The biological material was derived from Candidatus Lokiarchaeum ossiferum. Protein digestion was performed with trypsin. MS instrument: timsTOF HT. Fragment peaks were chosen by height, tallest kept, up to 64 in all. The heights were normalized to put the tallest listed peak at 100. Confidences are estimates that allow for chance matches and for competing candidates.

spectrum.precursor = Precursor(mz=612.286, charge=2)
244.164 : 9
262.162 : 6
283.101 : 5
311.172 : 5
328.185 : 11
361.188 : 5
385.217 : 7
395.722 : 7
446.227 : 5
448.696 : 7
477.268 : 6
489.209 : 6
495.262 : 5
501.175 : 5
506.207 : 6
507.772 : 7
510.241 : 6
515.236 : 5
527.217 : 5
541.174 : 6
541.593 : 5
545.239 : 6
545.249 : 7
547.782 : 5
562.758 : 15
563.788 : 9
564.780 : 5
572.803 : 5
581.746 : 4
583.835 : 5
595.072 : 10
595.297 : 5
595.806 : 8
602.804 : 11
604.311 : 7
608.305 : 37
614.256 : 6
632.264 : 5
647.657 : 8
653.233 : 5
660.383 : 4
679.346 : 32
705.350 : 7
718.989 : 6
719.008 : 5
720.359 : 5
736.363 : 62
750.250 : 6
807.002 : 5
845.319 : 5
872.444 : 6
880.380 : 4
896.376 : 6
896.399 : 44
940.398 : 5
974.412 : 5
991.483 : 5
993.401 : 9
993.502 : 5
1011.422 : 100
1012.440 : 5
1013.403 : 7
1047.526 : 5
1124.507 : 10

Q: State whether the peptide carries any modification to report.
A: Yes. To be listed: carbamidomethylation on C4.

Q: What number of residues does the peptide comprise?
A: It contains 12 residues.

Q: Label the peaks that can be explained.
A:
y2 244.164
b3 328.185
y9^2 448.696
y10^2 506.207
b5 545.239
y11^2 562.758
y6 608.305
y7 679.346
y8 736.363
y9 896.399
y10-H2O 993.401
y10 1011.422
y11 1124.507

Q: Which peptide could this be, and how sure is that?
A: VLDC[Carbamidomethyl]GAGGSYPK - 99%

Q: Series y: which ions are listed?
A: y2, y6, y7, y8, y9, y10 and y11.

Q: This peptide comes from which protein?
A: Ubiquinone biosynthesis O-methyltransferase, mitochondrial (NEF87_001614, A0ABY6HS85), residues 26 to 37.

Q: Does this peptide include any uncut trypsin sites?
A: It has none.